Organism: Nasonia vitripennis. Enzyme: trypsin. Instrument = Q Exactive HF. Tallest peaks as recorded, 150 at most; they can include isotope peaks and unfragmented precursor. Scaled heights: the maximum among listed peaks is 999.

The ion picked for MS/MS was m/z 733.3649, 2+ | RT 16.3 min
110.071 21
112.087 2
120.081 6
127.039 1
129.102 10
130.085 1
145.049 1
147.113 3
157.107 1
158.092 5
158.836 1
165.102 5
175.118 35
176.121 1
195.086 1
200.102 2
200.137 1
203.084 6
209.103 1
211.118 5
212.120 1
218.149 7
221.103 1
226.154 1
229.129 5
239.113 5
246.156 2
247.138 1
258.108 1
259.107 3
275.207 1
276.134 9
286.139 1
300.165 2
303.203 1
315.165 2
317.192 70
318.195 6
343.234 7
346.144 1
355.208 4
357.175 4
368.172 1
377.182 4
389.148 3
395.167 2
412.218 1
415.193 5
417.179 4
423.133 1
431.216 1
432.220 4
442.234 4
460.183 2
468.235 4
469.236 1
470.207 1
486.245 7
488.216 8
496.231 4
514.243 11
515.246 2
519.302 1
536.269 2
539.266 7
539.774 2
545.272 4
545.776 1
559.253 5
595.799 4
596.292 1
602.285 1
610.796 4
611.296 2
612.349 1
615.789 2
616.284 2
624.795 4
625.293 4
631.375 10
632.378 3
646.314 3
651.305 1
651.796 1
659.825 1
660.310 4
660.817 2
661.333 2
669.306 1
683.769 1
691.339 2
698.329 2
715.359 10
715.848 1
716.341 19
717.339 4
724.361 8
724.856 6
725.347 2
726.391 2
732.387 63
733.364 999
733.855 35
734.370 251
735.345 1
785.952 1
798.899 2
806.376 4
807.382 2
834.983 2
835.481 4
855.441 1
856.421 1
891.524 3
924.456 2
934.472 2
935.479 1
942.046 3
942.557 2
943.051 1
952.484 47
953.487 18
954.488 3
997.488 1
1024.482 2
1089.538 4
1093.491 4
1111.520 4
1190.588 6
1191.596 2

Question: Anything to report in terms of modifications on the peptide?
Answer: No, nothing to report.

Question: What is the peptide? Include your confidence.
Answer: FQTHPENGLSHAK
Conf.: very high, 99%
Next best: n/a

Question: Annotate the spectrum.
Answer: 733.364 precursor++, 952.484 y9+, 110.071 H immonium, 953.487 y9+ 13C, 514.243 b4+, 129.102 y1-H2O+, 276.134 b2+, 724.361 precursor-H2O++, 486.245 a4+, 218.149 y2+, 120.081 F immonium, 1190.588 y11+, 355.208 y3+, 595.799 y11++, 1093.491 b10-H2O+, 660.310 b12++, 1111.520 b10+, 624.795 b11++, 442.234 y4+, 496.231 b4-H2O+, 377.182 b3+, 545.272 y10++, 625.293 b11++ 13C, 1089.538 y10+, 468.235 y9-NH3++, 954.488 y9+ 13C2, 259.107 b2-NH3+, 147.113 y1+, 726.391 y7+, 1191.596 y11+ 13C, 615.789 b11-H2O++, 1024.482 b9+, 515.246 b4+ 13C, 660.817 b12++ 13C, 536.269 y10-H2O++, 934.472 y9-H2O+, 855.441 y8+, 659.825 y12++, 651.305 b12-H2O++, 935.479 y9-H2O+ 13C, 612.349 y6+, 545.776 y10++ 13C, 651.796 b12-NH3++, 130.085 y1-NH3+

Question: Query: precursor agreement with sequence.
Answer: The expected m/z is 733.3628, making the error +2.9 ppm.

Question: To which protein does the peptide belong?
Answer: Sodium/potassium-transporting ATPase subunit alpha (A0A7M7IQN1), residues 76 to 88; number of other genes with the same peptide: 11.

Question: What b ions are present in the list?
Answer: b2, b3, b4, b9, b10, b11 and b12.